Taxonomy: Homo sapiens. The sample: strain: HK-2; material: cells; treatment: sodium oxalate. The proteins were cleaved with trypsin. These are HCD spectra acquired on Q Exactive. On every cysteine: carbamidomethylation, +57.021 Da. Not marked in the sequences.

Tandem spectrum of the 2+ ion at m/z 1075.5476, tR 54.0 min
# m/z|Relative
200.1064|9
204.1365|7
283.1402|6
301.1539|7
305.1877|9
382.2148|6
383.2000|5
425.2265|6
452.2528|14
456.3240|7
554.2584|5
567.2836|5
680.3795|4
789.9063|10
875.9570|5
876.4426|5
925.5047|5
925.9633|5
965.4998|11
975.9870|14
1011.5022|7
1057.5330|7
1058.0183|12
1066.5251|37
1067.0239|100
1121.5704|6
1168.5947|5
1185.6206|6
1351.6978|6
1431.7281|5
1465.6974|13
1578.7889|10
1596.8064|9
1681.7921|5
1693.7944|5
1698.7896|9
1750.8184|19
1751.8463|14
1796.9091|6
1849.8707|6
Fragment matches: 1067.0239 -> p-NH3 2+; 1066.5251 -> p-H2O 2+; 1750.8184 -> y16; 452.2528 -> y4; 975.9870 -> y18 2+; 1465.6974 -> y13; 1578.7889 -> y14; 789.9063 -> y14 2+; 1698.7896 -> b16; 200.1064 -> b2; 305.1877 -> y3; 204.1365 -> y2; 301.1539 -> b3; 1011.5022 -> y19 2+; 1121.5704 -> y10; 283.1402 -> b3-H2O; 382.2148 -> b4-H2O; 1693.7944 -> y15; 567.2836 -> y5; 1681.7921 -> b16-NH3; 554.2584 -> b6-H2O; 383.2000 -> b4-NH3
Leading candidate: QATVGDINTERPGMLDFTGK (confidence 0.99)
PTMs: none
Calculated monoisotopic mass: 2149.0474 Da
Intensity explained: 71%
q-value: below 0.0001
Source protein: Acyl-CoA-binding protein (DBI, P07108)
Residues: 34-53
Measured neutral mass: 2149.081 Da
Order not shown by the fragments: N8-E10, R11-L15, G19-K20